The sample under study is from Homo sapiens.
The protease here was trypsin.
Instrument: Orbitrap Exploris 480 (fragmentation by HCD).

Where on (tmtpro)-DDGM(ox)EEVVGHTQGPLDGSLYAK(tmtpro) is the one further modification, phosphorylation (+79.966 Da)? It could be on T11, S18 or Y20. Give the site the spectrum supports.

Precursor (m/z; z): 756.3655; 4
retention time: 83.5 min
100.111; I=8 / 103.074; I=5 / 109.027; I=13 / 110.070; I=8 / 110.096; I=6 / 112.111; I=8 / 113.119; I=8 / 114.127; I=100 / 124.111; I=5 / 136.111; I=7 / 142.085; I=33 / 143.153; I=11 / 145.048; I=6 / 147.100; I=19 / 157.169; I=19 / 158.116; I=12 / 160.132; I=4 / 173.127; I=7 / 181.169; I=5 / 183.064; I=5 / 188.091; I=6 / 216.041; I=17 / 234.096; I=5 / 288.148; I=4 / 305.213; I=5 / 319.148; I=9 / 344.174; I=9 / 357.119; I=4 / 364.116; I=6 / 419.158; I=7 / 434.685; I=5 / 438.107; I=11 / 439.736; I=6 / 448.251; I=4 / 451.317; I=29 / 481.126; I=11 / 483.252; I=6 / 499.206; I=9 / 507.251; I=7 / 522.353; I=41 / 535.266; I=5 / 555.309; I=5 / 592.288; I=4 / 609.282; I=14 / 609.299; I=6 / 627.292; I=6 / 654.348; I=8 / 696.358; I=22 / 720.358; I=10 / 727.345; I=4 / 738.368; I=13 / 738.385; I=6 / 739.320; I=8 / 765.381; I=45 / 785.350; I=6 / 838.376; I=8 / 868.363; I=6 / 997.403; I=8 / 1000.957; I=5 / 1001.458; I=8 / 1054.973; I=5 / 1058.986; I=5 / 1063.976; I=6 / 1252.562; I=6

The answer is Y20, corresponding to (tmtpro)-DDGM(ox)EEVVGHTQGPLDGSLY(ph)AK(tmtpro). Judged by y4 2+ at 439.736 and y3 at 765.381, the fit is to Y20 and not to S18. The modification must be on Y20, not on T11, to fit y5 2+ at 483.252, y3 at 765.381 and b13 2+ at 838.376.

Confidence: 0.99
Fragment matches: 110.070: immonium H, 216.041: immonium Y(ph), 305.213: cleaved tag, 439.736: y4 2+, 451.317: y1, 483.252: y5 2+, 522.353: y2, 535.266: b2, 592.288: b3, 739.320: b4, 765.381: y3, 838.376: b13 2+, 868.363: b5, 997.403: b6, 1000.957: b16 2+, 1001.458: b16 2+ isotope, 1063.976: b18-H2O 2+, 1252.562: b9